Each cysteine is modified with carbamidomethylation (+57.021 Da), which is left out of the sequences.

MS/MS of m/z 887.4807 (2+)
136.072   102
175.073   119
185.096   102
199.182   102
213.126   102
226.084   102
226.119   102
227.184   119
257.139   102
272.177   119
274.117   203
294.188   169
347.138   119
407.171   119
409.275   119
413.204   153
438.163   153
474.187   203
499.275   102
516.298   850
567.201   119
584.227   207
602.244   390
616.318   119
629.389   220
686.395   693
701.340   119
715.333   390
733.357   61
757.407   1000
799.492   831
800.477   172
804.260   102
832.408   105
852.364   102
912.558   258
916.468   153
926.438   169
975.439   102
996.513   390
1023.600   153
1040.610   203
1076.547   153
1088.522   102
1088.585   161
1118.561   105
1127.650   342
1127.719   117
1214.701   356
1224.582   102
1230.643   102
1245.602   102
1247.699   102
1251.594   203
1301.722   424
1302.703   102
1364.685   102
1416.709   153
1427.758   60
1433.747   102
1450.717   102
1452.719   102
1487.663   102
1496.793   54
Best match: FLPDSSSQILGLPLMR
Reliability: confident, 99%
Elemental formula: C80H132N20O23S | Precursor mass error: -1.5 ppm | Share of listed intensity explained: 49%
Fragment ions: internal SS (175.073); internal LPDS (413.204); y4-NH3 (499.275); y4 (516.298); internal PDSSSQ (602.244); y5 (629.389); y6 (686.395); y14²⁺ (757.407); y7 (799.492); y8 (912.558); y9-NH3 (1023.600); y9 (1040.610); y10 (1127.650); y11 (1214.701); y12 (1301.722); y14-NH3 (1496.793)

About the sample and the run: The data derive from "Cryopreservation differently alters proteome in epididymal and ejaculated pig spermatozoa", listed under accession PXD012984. The sample was taken from Sus scrofa domesticus. Sample details: material: spermatozoa. The digestion used trypsin. The instrument in this experiment was TripleTOF 5600.